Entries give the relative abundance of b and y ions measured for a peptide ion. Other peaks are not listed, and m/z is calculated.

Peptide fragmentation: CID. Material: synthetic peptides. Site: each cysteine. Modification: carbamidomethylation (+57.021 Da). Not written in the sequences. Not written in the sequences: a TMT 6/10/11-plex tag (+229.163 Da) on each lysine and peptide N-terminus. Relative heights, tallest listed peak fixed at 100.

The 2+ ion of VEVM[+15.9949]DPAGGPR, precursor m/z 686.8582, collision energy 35
329.239=3% "b1"
458.281=4% "b2"
554.305=100% "y6"
557.350=2% "b3"
819.412=56% "b5"
915.435=2% "y9"
1044.523=3% "b8"

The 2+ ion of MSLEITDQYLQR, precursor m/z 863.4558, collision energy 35
303.178=1% "y2"
361.211=10% "b1"
416.262=2% "y3"
448.243=12% "b2"
561.327=10% "b3"
579.325=5% "y4"
690.369=63% "b4"
707.383=100% "y5"
803.453=24% "b5"
822.410=7% "y6"
904.501=8% "b6"
923.458=17% "y7"
1019.528=88% "b7"
1036.542=24% "y8"
1147.587=15% "b8"
1165.585=16% "y9"
1278.669=9% "y10"
1310.650=9% "b9"
1365.701=22% "y11"
1423.734=6% "b10"
1551.793=6% "b11"

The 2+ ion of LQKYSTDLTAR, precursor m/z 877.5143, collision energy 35
343.254=8% "b1"
347.204=1% "y3"
460.288=68% "y4"
471.313=7% "b2"
575.315=5% "y5"
590.361=3% "b6²⁺"
642.361=6% "y9²⁺"
647.874=42% "b7²⁺"
676.362=4% "y6"
704.416=9% "b8²⁺"
706.391=12% "y10²⁺"
754.940=25% "b9²⁺"
763.394=9% "y7"
790.458=18% "b10²⁺"
828.571=16% "b3"
926.458=10% "y8"
991.634=9% "b4"
1078.666=5% "b5"
1179.714=2% "b6"
1283.716=8% "y9"
1294.741=100% "b7"
1407.825=4% "b8"
1411.774=7% "y10"
1508.872=4% "b9"
1579.910=12% "b10"

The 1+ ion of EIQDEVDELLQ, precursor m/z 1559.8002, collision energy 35
472.297=3% "b2"
600.355=8% "b3"
715.382=40% "b4"
716.383=2% "y6"
844.425=25% "b5"
845.425=2% "y7"
943.493=22% "b6"
960.452=2% "y8"
1058.520=80% "b7"
1187.563=75% "b8"
1300.647=100% "b9"
1413.731=86% "b10"

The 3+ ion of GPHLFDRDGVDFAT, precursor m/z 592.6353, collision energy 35
261.155=9% "b3²⁺"
317.697=12% "b4²⁺"
391.232=4% "b5²⁺"
448.745=6% "b6²⁺"
521.303=13% "b3"
526.796=3% "b7²⁺"
571.759=46% "y10²⁺"
584.309=4% "b8²⁺"
628.301=3% "y11²⁺"
634.387=1% "b4"
662.354=9% "b10²⁺"
719.867=48% "b11²⁺"
793.402=77% "b12²⁺"
828.920=100% "b13²⁺"
880.416=3% "y8"
995.443=4% "y9"
1142.511=4% "y10"

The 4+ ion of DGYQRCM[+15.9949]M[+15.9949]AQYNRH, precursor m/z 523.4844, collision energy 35
156.077=4% "y1"
295.146=9% "y4²⁺"
312.178=3% "y2"
345.197=8% "b1"
359.175=4% "y5²⁺"
394.694=4% "y6²⁺"
402.219=9% "b2"
414.832=1% "y9³⁺"
425.224=12% "b5²⁺"
426.221=34% "y3"
466.866=1% "y10³⁺"
505.240=16% "b6²⁺"
509.552=3% "y11³⁺"
541.729=1% "y8²⁺"
563.906=2% "y12³⁺"
565.282=8% "b3"
578.758=45% "b7²⁺"
582.913=14% "y13³⁺"
589.284=100% "y4"
621.744=7% "y9²⁺"
645.954=73% "b13³⁺"
652.275=77% "b8²⁺"
687.794=51% "b9²⁺"
693.341=2% "b4"
699.795=4% "y10²⁺"
717.343=37% "y5"
751.823=34% "b10²⁺"
763.824=1% "y11²⁺"
788.380=6% "y6"
833.355=2% "b11²⁺"
890.376=2% "b12²⁺"

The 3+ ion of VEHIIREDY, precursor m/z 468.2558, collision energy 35
182.081=9% "y1"
297.108=5% "y2"
298.174=97% "b3²⁺"
329.239=5% "b1"
354.716=24% "b4²⁺"
404.714=14% "y6²⁺"
411.258=3% "b5²⁺"
458.281=45% "b2"
489.308=3% "b6²⁺"
553.830=5% "b7²⁺"
582.252=20% "y4"
595.340=94% "b3"
611.343=33% "b8²⁺"
695.336=100% "y5"
708.424=2% "b4"
808.420=33% "y6"

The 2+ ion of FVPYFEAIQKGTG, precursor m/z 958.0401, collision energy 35
377.239=23% "b1"
476.307=38% "b2"
590.332=1% "y9²⁺"
591.366=6% "y4"
719.425=10% "y5"
720.390=2% "y11²⁺"
736.423=5% "b4"
769.924=1% "y12²⁺"
832.509=6% "y6"
841.490=17% "b10²⁺"
870.000=10% "b11²⁺"
883.492=6% "b5"
903.546=14% "y7"
920.524=9% "b12²⁺"
1012.534=9% "b6"
1032.589=7% "y8"
1083.571=7% "b7"
1179.657=9% "y9"
1196.655=7% "b8"
1324.714=5% "b9"
1342.720=4% "y10"
1439.773=100% "y11"
1538.842=11% "y12"

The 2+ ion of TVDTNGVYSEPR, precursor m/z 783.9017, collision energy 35
272.172=43% "y2"
331.218=10% "b1"
401.214=1% "y3"
430.286=9% "b2"
488.246=4% "y4"
545.313=92% "b3"
618.796=2% "y11²⁺"
646.361=7% "b4"
651.310=8% "y5"
750.378=7% "y6"
760.404=13% "b5"
807.400=100% "y7"
817.425=5% "b6"
916.494=11% "b7"
921.442=3% "y8"
1022.490=47% "y9"
1079.557=7% "b8"
1137.517=10% "y10"
1166.589=4% "b9"
1236.585=7% "y11"
1295.632=31% "b10"
1392.684=4% "b11"

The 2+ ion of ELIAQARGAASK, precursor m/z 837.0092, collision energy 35
359.213=26% "b1"
376.276=13% "y1"
445.274=5% "y7²⁺"
463.308=10% "y2"
472.297=30% "b2"
534.345=12% "y3"
534.822=4% "b8²⁺"
544.822=6% "y9²⁺"
570.340=2% "b9²⁺"
585.381=28% "b3"
601.364=7% "y10²⁺"
605.382=7% "y4"
605.859=2% "b10²⁺"
649.375=12% "b11²⁺"
656.418=21% "b4"
657.906=100% "y11²⁺"
662.403=34% "y5"
784.477=15% "b5"
818.505=12% "y6"
855.514=9% "b6"
889.542=11% "y7"
1011.615=15% "b7"
1017.600=11% "y8"
1068.636=3% "b8"
1088.637=27% "y9"
1139.673=7% "b9"
1201.721=16% "y10"
1210.711=10% "b10"
1297.743=13% "b11"
1314.806=14% "y11"

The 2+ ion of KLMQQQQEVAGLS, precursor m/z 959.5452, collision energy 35
587.428=4% "b1"
608.368=7% "b6²⁺"
672.397=17% "b7²⁺"
700.512=3% "b2"
736.918=75% "b8²⁺"
786.453=51% "b9²⁺"
821.971=42% "b10²⁺"
831.421=4% "y8"
850.482=100% "b11²⁺"
907.024=57% "b12²⁺"
959.479=1% "y9"
1087.538=5% "y10"
1215.728=5% "b6"
1343.787=3% "b7"
1472.830=3% "b8"
1571.898=1% "b9"

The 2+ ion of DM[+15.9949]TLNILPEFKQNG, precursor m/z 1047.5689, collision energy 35
345.197=15% "b1"
492.233=4% "b2"
593.280=7% "b3"
675.399=19% "y4"
706.364=13% "b4"
801.956=3% "y12²⁺"
820.407=39% "b5"
822.467=52% "y5"
875.474=4% "y13²⁺"
889.002=25% "b11²⁺"
933.491=70% "b6"
951.510=9% "y6"
953.031=16% "b12²⁺"
1010.053=13% "b13²⁺"
1046.575=2% "b7"
1048.562=66% "y7"
1143.628=4% "b8"
1161.646=100% "y8"
1272.671=11% "b9"
1274.731=26% "y9"
1388.774=37% "y10"
1419.739=3% "b10"
1501.858=12% "y11"
1602.905=7% "y12"
1749.941=6% "y13"

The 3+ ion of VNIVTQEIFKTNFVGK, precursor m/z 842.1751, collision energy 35
329.239=16% "b1"
376.276=18% "y1"
433.297=27% "y2"
443.282=22% "b2"
532.366=24% "y3"
556.366=26% "b3"
626.395=17% "y7²⁺"
655.434=27% "b4"
679.434=17% "y4"
699.929=20% "y8²⁺"
756.482=100% "b5"
793.477=21% "y5"
816.000=64% "b10²⁺"
820.992=26% "y10²⁺"
866.524=20% "b11²⁺"
884.540=17% "b6"
894.525=36% "y6"
923.546=24% "b12²⁺"
935.546=51% "y12²⁺"
985.080=47% "y13²⁺"
997.080=46% "b13²⁺"
1013.583=21% "b7"
1041.622=23% "y14²⁺"
1046.614=33% "b14²⁺"
1075.125=16% "b15²⁺"
1098.643=74% "y15²⁺"
1126.667=14% "b8"
1251.782=6% "y7"
1273.735=7% "b9"
1398.851=8% "y8"
1511.935=2% "y9"
1640.978=1% "y10"

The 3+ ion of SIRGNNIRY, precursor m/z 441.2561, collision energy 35
293.697=50% "b3²⁺"
379.230=25% "b5²⁺"
430.286=75% "b2"
436.251=25% "b6²⁺"
451.266=25% "y3"
492.793=100% "b7²⁺"
736.374=25% "y6"